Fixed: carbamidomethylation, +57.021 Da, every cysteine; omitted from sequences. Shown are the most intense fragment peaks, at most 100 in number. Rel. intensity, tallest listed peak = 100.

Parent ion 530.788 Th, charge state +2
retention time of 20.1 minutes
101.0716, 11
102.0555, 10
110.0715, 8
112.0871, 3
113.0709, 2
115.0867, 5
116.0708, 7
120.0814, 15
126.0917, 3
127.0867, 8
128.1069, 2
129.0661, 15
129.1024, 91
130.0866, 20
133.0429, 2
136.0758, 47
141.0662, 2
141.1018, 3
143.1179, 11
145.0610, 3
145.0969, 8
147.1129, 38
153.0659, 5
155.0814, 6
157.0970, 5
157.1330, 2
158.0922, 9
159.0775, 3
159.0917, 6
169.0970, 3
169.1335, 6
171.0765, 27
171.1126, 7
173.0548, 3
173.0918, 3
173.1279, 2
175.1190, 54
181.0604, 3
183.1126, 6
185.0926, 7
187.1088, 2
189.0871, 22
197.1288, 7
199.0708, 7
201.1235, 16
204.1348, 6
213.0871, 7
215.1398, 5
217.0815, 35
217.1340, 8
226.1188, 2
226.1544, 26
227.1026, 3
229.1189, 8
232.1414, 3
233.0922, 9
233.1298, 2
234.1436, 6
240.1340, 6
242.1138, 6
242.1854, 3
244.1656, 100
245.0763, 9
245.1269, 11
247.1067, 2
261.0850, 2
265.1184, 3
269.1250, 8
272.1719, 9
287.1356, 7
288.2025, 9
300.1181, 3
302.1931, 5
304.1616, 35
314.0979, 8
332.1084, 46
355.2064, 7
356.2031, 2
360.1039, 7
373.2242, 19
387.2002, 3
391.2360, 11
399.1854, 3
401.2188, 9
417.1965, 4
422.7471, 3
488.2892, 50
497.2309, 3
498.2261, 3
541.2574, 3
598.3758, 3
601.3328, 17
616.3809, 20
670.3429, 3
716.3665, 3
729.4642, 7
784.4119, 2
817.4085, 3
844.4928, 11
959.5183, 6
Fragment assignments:
- y1 +K, 147.1129
- y2 +P, 244.1656
- y3 +F, 391.2360
- y4 +P, 488.2892
- y5 +K, 616.3809
- y6 +I, 729.4642
- y7 +D, 844.4928
- y7 2+, 422.7471
- y8 +N[+0.9840], 959.5183
- b2 +TN[+0.9840], 217.0815
- b3 +D, 332.1084
- b6 +IKP, 670.3429
- b7 +F, 817.4085
- y1-H2O, 129.1024
- y1-NH3, 130.0866
- y2-H2O, 226.1544
- y3-H2O, 373.2242
- b2-H2O, 199.0708
- b3-H2O, 314.0979
- a2, 189.0871
- Imm-F, 120.0814
Peptide: TN[+0.9840]DIKPFPK
Match confidence: 0.99
Modified residues: deamidation on N2 | Molecular formula: C49H77N11O15 | Share of listed intensity explained: 48% | Taxon: Phaeodactylum tricornutum | Observed mass: 1059.561 Da | Order not fixed by the main ion series: none

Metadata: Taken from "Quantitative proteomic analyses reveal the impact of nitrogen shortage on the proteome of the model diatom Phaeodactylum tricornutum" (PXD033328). The sample was taken from Phaeodactylum tricornutum. Sample conditions: strain: Pt1 CCMP2561; material: cells; time: 7 days. The peptides come from proteins digested with trypsin. Precursors were fragmented using HCD; instrument: Q Exactive HF.